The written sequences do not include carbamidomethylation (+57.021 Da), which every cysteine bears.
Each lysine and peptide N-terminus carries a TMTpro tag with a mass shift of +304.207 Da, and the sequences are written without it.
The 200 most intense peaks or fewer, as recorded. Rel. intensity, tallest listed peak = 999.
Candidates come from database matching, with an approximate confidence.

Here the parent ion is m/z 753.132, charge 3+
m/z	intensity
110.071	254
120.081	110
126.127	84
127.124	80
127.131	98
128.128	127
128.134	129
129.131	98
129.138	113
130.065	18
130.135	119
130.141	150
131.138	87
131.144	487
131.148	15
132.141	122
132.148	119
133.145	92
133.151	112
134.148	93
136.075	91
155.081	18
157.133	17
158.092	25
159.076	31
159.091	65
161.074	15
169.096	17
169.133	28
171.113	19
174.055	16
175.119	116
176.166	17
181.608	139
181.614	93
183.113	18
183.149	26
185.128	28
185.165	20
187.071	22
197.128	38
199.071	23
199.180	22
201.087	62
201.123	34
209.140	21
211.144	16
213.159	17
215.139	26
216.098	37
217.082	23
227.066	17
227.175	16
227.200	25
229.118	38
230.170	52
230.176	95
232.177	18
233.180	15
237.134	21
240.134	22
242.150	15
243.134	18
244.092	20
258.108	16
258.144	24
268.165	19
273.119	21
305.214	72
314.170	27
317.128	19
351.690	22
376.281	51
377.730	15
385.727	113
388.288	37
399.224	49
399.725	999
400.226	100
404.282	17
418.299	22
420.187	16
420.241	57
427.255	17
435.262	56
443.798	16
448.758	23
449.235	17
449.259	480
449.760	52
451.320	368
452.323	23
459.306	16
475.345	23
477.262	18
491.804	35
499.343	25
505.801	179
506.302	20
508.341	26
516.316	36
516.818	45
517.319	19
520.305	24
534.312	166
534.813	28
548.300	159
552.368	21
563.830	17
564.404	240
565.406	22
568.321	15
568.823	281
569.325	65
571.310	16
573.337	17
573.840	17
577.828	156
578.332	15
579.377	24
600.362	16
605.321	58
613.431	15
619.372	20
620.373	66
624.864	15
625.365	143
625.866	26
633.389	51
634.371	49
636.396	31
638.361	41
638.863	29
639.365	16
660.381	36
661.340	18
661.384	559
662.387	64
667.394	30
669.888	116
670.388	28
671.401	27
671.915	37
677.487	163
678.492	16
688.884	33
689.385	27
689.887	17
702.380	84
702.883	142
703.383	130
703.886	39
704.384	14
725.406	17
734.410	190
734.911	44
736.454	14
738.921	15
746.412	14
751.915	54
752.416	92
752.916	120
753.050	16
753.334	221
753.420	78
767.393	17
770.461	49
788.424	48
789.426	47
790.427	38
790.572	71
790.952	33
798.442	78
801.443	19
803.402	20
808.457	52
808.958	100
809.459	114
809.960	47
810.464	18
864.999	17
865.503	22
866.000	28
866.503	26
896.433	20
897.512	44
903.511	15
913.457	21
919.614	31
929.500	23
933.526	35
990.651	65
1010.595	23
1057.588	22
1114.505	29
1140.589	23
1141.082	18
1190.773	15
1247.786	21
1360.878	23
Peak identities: immonium H at 110.071 | tag reporter at 126.127 | tag reporter at 127.124 | tag reporter at 127.131 | tag reporter at 128.128 | tag reporter at 128.134 | tag reporter at 129.131 | tag reporter at 129.138 | tag reporter at 130.135 | tag reporter at 130.141 | tag reporter at 131.138 | tag reporter at 131.144 | tag reporter at 131.148 | tag reporter at 132.141 | tag reporter at 132.148 | tag reporter at 133.145 | tag reporter at 133.151 | tag reporter at 134.148 | AL-CO internal at 157.133 | IG internal at 171.113 | SL-H2O internal at 183.113 | AL internal at 185.128 | VI-CO internal at 185.165 | IL-CO internal at 199.180 | AE internal at 201.087 | SL internal at 201.123 | HV-CO internal at 209.140 | VI internal at 213.159 | EI-CO internal at 215.139 | IL internal at 227.175 | HV internal at 237.134 | IGS-H2O internal at 240.134 | GAL internal at 242.150 | EI internal at 243.134 | IGS internal at 258.144 | whole tag at 305.214 | LAE internal at 314.170 | b5²⁺ at 399.725 | b5²⁺+i at 400.226 | b1 at 420.241 | LAEI internal at 427.255 | b6²⁺ at 449.259 | b6²⁺+i at 449.760 | y1 at 451.320 | y1+i at 452.323 | b2 at 477.262 | b7²⁺ at 505.801 | b7²⁺+i at 506.302 | a3 at 520.305 | b8²⁺ at 534.312 | b8²⁺+i at 534.813 | b3 at 548.300 | y7²⁺ at 552.368 | y2 at 564.404 | y2+i at 565.406 | b9-H2O²⁺ at 568.823 | b9-H2O²⁺+i at 569.325 | b9²⁺ at 577.828 | b9²⁺+i at 578.332 | b10-H2O²⁺ at 625.365 | b10-H2O²⁺+i at 625.866 | a4 at 633.389 | b10²⁺ at 634.371 | b4 at 661.384 | b4+i at 662.387 | b11²⁺ at 669.888 | b11²⁺+i at 670.388 | y3 at 677.487 | y3+i at 678.492 | b12-H2O²⁺ at 725.406 | b12²⁺ at 734.410 | b12²⁺+i at 734.911 | y4 at 790.572 | b13²⁺ at 790.952 | b5 at 798.442 | b6 at 897.512 | y5 at 919.614 | y6 at 990.651 | b7 at 1010.595 | y8 at 1190.773 | y9 at 1247.786 | y10 at 1360.878
Candidates:
- DGALHVIGSLAEILLK	0.99
Modifications: only the fixed ones
Matched intensity: 64%
Bonds covered: 15 of 15
Protein match: Importin-8 (IPO8, O15397)
Organism: Homo sapiens
Precursor neutral mass: 2256.374 Da
Residues the ladder does not order: none

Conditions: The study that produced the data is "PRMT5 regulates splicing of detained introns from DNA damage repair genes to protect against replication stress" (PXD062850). The sample was taken from Homo sapiens. Sample conditions: material: Merkel cell carcinoma cells. The peptides come from proteins digested with trypsin. The spectra come from Orbitrap Eclipse, and fragmentation was by HCD.